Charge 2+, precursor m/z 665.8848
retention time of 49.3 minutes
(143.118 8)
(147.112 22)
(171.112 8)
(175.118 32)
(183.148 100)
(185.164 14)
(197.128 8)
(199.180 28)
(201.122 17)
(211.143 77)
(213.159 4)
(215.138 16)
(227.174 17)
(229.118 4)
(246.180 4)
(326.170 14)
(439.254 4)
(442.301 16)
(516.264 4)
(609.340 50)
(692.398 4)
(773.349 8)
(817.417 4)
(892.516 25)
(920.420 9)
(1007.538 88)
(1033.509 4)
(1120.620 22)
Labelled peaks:
  147.112 y(1)
  246.180 y(2)
  442.301 y(4)
  692.398 y(6)
  892.516 y(8)
  1007.538 y(9)
  1120.620 y(10)
  609.340 y(11)²⁺
  211.143 b(2)
  439.254 b(4)
  183.148 a(2)
  197.128 int. PV
  201.122 int. SI
  229.118 int. ID
  326.170 int. PID
Putative peptide: IPIDSIYSPVVK, near certain
Chemical formula: C63H103N13O18 | Share of listed intensity explained: 74% | Bond coverage: 8 of 11

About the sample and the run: The digest was prepared with trypsin. Run on Q Exactive HF.